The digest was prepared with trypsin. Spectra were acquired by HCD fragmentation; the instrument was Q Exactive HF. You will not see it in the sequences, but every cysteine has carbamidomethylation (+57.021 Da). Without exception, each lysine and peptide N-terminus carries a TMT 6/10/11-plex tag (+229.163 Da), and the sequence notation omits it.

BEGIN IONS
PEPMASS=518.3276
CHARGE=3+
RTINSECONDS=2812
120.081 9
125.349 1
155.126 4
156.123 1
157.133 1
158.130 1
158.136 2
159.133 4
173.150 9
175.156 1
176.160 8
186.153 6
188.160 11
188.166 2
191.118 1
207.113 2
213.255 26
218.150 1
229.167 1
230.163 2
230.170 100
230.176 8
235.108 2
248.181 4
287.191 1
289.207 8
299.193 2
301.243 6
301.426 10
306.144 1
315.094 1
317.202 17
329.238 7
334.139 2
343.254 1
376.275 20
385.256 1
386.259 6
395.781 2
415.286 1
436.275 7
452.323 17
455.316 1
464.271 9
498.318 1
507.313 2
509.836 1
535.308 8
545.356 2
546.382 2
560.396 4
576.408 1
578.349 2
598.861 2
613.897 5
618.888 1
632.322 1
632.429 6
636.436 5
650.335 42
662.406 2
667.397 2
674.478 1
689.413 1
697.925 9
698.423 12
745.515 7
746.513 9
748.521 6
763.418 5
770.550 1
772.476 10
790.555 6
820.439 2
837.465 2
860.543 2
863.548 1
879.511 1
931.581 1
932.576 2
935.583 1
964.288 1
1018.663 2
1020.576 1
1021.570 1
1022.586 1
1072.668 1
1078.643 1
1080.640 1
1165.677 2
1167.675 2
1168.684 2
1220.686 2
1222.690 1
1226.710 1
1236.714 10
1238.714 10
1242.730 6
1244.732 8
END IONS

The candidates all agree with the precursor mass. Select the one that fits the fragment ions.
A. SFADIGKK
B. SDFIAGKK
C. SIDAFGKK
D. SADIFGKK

Candidate A: SFADIGKK.

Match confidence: 0.99
Annotated peaks: 120.081 imm(F); 230.170 cleaved tag; 289.207 a1; 317.202 b1; 334.139 internal FAD; 376.275 y1; 395.781 y3++; 436.275 a2; 452.323 y4++; 464.271 b2; 507.313 a3; 509.836 y5++; 535.308 b3; 545.356 y6++; 618.888 y7++; 632.322 b4-H2O; 650.335 b4; 763.418 b5; 790.555 y3; 820.439 b6; 1018.663 y5; 1072.668 y6-NH3